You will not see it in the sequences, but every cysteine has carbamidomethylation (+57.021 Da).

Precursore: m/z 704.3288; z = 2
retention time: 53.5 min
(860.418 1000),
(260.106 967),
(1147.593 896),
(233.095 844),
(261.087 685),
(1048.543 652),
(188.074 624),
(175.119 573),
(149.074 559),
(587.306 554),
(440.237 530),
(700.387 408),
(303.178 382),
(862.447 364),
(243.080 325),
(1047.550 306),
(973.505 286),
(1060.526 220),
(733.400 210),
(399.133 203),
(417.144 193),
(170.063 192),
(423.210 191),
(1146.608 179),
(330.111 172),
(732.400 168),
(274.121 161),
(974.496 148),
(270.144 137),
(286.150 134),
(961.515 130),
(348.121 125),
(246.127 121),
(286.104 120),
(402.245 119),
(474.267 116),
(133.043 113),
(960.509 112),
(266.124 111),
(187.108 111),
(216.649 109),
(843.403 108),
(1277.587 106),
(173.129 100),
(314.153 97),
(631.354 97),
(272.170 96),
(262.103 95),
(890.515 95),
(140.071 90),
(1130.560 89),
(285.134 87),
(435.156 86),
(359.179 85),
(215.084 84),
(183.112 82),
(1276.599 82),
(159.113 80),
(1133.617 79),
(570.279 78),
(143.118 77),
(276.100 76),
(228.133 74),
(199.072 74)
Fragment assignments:
175.119 → y1
303.178 → y2
440.237 → y3
587.306 → y4
700.387 → y5
860.418 → y6
973.505 → y7
1060.526 → y8
1276.599 → y10
261.087 → b2
348.121 → b3
435.156 → b4
286.150 → y2-NH3
423.210 → y3-NH3
570.279 → y4-NH3
843.403 → y6-NH3
243.080 → b2-H2O
330.111 → b3-H2O
417.144 → b4-H2O
233.095 → a2
246.127 → int IC-CO
266.124 → int HQ
274.121 → int IC
285.134 → int FH
133.043 → imm. C(cam)
ID: MESSICLFHQR (99%)
Modified residues: only the fixed ones
Elemental formula: C59H94N18O18S2
Matched intensity: 49%
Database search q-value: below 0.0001
From protein: Glutamate synthase [NADPH] large chain (gltB, B4EXM7)
Location: 206-216
Organism: Proteus mirabilis
Order not fixed by the main ion series: none
Probably co-isolated: MQVSVETTQGLGR (2+), giving b2 260.106, y4 402.245, y6 631.354, y7 732.400, y9 960.509, y11 1146.608

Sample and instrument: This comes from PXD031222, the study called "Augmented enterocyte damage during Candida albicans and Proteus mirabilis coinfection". The study's record names Candida albicans and Proteus mirabilis HI4320. The sample: strain: HI4320; medium: KBM cell culture medium; treatment: none (unconditioned medium); time: 5 h. Proteins were subjected to digestion with trypsin. Measurements were performed with Q Exactive HF as the instrument.